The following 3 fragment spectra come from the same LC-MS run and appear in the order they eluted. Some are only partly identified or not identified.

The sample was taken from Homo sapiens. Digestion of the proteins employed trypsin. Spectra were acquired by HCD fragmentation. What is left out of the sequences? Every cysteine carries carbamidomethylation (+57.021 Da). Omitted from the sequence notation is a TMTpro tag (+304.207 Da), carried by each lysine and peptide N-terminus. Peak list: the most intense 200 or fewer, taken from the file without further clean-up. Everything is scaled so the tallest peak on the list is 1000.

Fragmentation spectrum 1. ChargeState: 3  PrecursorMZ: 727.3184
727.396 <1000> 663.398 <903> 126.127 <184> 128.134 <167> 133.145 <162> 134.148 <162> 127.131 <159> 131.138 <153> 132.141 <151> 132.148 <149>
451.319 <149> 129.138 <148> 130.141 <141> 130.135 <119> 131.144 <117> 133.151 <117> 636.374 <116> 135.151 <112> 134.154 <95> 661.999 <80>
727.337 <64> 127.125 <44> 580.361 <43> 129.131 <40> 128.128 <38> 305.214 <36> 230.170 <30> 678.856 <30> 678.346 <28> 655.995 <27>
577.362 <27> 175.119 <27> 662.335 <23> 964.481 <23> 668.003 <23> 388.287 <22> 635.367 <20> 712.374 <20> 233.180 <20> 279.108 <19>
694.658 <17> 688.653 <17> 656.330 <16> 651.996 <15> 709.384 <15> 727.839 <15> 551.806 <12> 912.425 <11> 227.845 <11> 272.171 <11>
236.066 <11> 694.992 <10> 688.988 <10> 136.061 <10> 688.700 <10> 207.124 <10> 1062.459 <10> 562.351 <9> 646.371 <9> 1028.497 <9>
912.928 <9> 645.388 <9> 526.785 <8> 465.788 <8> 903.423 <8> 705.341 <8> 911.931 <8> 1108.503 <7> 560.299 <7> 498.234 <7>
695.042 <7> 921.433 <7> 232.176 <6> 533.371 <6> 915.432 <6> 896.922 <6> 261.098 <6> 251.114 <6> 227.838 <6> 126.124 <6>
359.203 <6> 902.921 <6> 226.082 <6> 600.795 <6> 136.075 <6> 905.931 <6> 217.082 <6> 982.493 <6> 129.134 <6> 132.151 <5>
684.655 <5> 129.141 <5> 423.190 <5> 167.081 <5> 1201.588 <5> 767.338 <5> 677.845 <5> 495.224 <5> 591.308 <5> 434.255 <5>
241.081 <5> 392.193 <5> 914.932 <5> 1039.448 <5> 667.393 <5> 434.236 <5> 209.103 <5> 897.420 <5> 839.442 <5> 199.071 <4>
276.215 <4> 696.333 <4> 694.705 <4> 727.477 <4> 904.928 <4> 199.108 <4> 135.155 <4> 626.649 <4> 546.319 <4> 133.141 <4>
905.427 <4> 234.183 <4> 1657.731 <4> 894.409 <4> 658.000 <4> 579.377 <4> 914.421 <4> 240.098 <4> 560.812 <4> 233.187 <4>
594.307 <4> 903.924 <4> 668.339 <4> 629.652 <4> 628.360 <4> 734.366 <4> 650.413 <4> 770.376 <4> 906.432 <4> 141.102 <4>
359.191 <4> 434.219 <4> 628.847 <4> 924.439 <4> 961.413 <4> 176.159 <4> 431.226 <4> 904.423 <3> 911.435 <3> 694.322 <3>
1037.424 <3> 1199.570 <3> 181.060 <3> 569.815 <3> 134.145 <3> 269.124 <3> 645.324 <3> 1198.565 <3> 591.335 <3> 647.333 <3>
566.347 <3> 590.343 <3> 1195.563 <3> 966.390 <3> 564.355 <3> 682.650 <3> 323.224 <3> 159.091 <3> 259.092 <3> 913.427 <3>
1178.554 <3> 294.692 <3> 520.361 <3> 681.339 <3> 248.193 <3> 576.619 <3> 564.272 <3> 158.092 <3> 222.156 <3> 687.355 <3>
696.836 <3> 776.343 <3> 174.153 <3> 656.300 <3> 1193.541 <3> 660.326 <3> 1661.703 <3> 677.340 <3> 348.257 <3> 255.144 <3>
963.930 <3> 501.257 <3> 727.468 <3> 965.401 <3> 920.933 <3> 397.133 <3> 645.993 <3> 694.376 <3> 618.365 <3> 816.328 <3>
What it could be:
- EGS(ph)S(ph)SSEGRGDTDK - unlikely, 15%
- EGS(ph)SSSEGRGDT(ph)DK - unlikely, 5%
- EGSSS(ph)SEGRGDT(ph)DK - unlikely, 5%
- EGSSSS(ph)EGRGDT(ph)DK - unlikely, 5%
Localization is not certain.
Precursor neutral mass: 2178.933 Da
Annotation (top candidate):
126.124: reporter
126.127: reporter
127.125: reporter
127.131: reporter
128.128: reporter
128.134: reporter
129.131: reporter
129.134: reporter
129.138: reporter
129.141: reporter
130.135: reporter
130.141: reporter
131.138: reporter
131.144: reporter
132.141: reporter
132.148: reporter
132.151: reporter
133.141: reporter
133.145: reporter
133.151: reporter
134.145: reporter
134.148: reporter
134.154: reporter
135.151: reporter
135.155: reporter
305.214: cleaved tag
434.255: b1
451.319: y1
526.785: y7^2
560.299: b3-H3PO4
566.347: y2
591.308: y8^2
667.393: y3
678.346: y10^2
694.658: precursor-H3PO4^3
694.992: precursor-H3PO4^3 13C
816.328: b13-H3PO4^2
839.442: y5

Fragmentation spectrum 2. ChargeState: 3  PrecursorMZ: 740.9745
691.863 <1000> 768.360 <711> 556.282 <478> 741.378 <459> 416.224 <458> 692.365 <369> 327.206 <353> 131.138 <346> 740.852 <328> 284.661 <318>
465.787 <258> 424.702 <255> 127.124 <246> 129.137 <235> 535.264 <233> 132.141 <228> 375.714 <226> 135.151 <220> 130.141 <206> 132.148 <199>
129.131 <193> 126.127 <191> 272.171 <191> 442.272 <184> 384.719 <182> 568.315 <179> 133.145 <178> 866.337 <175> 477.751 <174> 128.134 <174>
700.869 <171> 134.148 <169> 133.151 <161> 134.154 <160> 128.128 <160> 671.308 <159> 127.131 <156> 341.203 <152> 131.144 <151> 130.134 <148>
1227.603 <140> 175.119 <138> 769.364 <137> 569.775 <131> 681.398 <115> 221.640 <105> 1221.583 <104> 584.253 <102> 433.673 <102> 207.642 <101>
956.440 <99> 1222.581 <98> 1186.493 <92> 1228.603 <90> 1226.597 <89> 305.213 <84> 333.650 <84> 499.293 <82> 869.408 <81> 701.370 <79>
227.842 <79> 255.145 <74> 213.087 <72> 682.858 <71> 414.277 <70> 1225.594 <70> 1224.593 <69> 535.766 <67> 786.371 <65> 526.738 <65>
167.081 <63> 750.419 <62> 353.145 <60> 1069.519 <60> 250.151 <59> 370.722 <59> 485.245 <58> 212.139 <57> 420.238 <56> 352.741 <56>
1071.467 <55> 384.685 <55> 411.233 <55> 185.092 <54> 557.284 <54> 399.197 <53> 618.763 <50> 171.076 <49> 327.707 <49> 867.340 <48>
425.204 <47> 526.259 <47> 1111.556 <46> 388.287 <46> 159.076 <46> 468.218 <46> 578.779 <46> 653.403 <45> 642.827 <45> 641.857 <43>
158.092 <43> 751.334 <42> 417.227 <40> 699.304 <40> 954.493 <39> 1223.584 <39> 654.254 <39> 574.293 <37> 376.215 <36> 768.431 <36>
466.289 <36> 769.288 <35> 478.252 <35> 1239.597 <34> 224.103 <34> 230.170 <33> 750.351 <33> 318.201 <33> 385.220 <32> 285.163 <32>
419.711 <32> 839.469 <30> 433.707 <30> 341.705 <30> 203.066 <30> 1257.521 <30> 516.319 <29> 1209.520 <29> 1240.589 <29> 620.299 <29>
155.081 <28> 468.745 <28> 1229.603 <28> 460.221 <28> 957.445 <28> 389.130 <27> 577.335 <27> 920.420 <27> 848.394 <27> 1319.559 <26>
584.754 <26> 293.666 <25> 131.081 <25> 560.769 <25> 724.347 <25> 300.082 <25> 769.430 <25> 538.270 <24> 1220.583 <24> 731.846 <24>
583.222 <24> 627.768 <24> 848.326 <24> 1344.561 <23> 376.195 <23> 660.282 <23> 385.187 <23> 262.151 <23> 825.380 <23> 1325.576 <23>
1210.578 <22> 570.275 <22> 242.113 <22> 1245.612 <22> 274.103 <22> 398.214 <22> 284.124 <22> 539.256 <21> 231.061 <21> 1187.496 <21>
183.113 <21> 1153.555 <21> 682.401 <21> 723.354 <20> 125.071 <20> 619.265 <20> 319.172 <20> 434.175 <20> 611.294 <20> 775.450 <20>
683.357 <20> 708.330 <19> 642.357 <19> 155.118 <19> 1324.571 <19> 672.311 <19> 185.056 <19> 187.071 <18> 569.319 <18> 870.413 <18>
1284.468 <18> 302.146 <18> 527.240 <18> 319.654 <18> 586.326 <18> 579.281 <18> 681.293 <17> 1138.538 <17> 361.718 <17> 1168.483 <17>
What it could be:
- HGS(ph)LSADDSTPDAS(ph)PGSR - confident, 99%
PTMs: phosphorylation on S3 and phosphorylation on S14; Precursor neutral mass: 2219.902 Da; Residues the ladder does not order: L4-S5
Annotation:
126.127: reporter
127.124: reporter
127.131: reporter
128.128: reporter
128.134: reporter
129.131: reporter
129.137: reporter
130.134: reporter
130.141: reporter
131.081: int SA-CO
131.138: reporter
131.144: reporter
132.141: reporter
132.148: reporter
133.145: reporter
133.151: reporter
134.148: reporter
134.154: reporter
135.151: reporter
155.081: int PG
158.092: y1-NH3
159.076: int SA
175.119: y1
185.056: int DS-H2O
185.092: int PD-CO
187.071: int AD
203.066: int DS
213.087: int PD
221.640: b1^2
224.103: int PGS-H2O
231.061: int DD
242.113: int PGS
250.151: b2^2
262.151: y2
274.103: int SAD
284.124: int PDA
284.661: b3-H3PO4^2
285.163: b3-H3PO4^2 13C
302.146: y3-NH3
305.213: cleaved tag
319.172: y3
333.650: b3^2
341.203: b4-H3PO4^2
341.705: b4-H3PO4^2 13C
384.685: y8-H3PO4^2
384.719: b5-H3PO4^2
385.187: y8-H3PO4^2 13C
385.220: b5-H3PO4^2 13C
389.130: int SADD
398.214: y4-H2O
399.197: y4-NH3
414.277: a1
416.224: y4
417.227: y4 13C
420.238: b6-H3PO4^2
424.702: b5-H2O^2
425.204: b5-H2O^2 13C
433.673: y8^2
433.707: b5^2
434.175: y8^2 13C
442.272: b1
460.221: b6-H2O^2
477.751: b7-H3PO4^2
478.252: b7-H3PO4^2 13C
485.245: y5-H3PO4
499.293: b2
526.738: b7^2
527.240: b7^2 13C
535.264: b8-H3PO4^2
535.766: b8-H3PO4^2 13C
556.282: y6-H3PO4
557.284: y6-H3PO4 13C
568.315: b3-H3PO4
569.319: b3-H3PO4 13C
578.779: b9-H3PO4^2
579.281: b9-H3PO4^2 13C
583.222: y5
584.253: b8^2
584.754: b8^2 13C
618.763: b9-H2O^2
619.265: b9-H2O^2 13C
627.768: b9^2
654.254: y6
671.308: y7-H3PO4
672.311: y7-H3PO4 13C
681.398: b4-H3PO4
682.401: b4-H3PO4 13C
768.360: y8-H3PO4
768.431: b5-H3PO4
769.288: y7
769.364: y8-H3PO4 13C
769.430: b5-H3PO4 13C
839.469: b6-H3PO4
848.326: y8-H2O
848.394: b5-H2O
866.337: y8
867.340: y8 13C
869.408: y9-H3PO4
870.413: y9-H3PO4 13C
954.493: b7-H3PO4
956.440: y10-H3PO4
957.445: y10-H3PO4 13C
1069.519: b8-H3PO4
1071.467: y11-H3PO4
1186.493: y12-H3PO4
1187.496: y12-H3PO4 13C
1257.521: y13-H3PO4
1284.468: y12
1344.561: y14-H3PO4

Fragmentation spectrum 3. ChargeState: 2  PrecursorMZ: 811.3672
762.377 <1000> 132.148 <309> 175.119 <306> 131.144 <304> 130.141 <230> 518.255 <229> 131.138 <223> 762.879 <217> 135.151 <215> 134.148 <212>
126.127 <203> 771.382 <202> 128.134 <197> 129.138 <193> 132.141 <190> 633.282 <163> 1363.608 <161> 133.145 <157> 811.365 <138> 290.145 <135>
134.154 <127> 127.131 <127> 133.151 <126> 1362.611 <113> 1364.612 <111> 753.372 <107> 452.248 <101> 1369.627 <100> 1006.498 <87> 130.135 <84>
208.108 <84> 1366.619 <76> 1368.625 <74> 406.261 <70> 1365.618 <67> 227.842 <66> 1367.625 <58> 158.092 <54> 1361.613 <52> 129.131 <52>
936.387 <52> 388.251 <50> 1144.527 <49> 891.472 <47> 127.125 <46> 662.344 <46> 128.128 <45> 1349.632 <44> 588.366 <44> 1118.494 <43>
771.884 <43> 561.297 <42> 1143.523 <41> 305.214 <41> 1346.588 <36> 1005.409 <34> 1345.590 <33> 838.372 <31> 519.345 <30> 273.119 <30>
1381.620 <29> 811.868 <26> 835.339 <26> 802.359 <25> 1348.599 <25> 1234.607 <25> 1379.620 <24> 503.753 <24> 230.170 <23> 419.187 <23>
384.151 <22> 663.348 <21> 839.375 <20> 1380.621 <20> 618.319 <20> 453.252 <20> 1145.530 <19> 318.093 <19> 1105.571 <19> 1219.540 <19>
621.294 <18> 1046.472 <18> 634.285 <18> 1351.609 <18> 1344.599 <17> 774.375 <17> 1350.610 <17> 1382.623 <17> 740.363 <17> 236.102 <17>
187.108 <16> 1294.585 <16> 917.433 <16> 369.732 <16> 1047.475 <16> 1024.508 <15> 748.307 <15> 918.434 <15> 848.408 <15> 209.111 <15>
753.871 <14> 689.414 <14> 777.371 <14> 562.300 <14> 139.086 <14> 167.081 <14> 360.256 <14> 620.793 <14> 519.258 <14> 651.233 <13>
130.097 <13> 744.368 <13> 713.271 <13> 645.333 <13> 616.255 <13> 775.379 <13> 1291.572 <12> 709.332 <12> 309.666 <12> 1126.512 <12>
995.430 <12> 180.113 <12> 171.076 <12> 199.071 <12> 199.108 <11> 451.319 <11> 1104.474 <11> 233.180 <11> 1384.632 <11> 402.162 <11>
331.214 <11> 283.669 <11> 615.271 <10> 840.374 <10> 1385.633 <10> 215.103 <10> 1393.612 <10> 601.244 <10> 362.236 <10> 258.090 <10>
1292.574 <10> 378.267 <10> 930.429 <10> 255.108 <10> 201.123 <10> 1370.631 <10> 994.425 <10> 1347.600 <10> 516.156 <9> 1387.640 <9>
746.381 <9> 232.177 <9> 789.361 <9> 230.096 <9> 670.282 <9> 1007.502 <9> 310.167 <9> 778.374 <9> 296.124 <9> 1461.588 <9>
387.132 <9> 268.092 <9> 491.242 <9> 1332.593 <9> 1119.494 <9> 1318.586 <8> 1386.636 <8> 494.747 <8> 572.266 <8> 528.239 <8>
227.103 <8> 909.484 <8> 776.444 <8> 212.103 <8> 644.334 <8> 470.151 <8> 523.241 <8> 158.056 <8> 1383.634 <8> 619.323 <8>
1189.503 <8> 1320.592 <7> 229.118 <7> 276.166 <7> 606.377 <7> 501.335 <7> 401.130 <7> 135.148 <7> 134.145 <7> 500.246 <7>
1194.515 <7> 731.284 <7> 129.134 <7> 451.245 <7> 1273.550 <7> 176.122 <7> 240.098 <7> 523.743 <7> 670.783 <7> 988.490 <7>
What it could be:
- TLS(ph)TSDDVEDR - confident, 99%
PTMs: phosphorylation on S3; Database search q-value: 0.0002; Precursor neutral mass: 1620.720 Da; Residues the ladder does not order: none
Annotation:
126.127: reporter
127.125: reporter
127.131: reporter
128.128: reporter
128.134: reporter
129.131: reporter
129.134: reporter
129.138: reporter
130.135: reporter
130.141: reporter
131.138: reporter
131.144: reporter
132.141: reporter
132.148: reporter
133.145: reporter
133.151: reporter
134.145: reporter
134.148: reporter
134.154: reporter
135.148: reporter
135.151: reporter
158.092: y1-NH3
175.119: y1
176.122: y1 13C
187.108: int DV-CO
201.123: int VE-CO
215.103: int DV
229.118: int VE
273.119: y2-NH3
290.145: y2
305.214: cleaved tag
318.093: int SDD
378.267: a1
402.162: y3-NH3
406.261: b1
419.187: y3
500.246: y4-H2O
501.335: b2-H2O
518.255: y4
519.258: y4 13C
519.345: b2
588.366: b3-H3PO4
615.271: y5-H2O
616.255: y5-NH3
633.282: y5
634.285: y5 13C
689.414: b4-H3PO4
731.284: y6-NH3
748.307: y6
762.377: precursor-H3PO4^2
762.879: precursor-H3PO4^2 13C
776.444: b5-H3PO4
802.359: precursor-H2O^2
811.365: precursor^2
811.868: precursor^2 13C
835.339: y7
891.472: b6-H3PO4
936.387: y8
1005.409: y9-H3PO4
1006.498: b7-H3PO4
1007.502: b7-H3PO4 13C
1104.474: b7
1105.571: b8-H3PO4
1118.494: y10-H3PO4
1119.494: y10-H3PO4 13C
1234.607: b9-H3PO4
1332.593: b9
1349.632: b10-H3PO4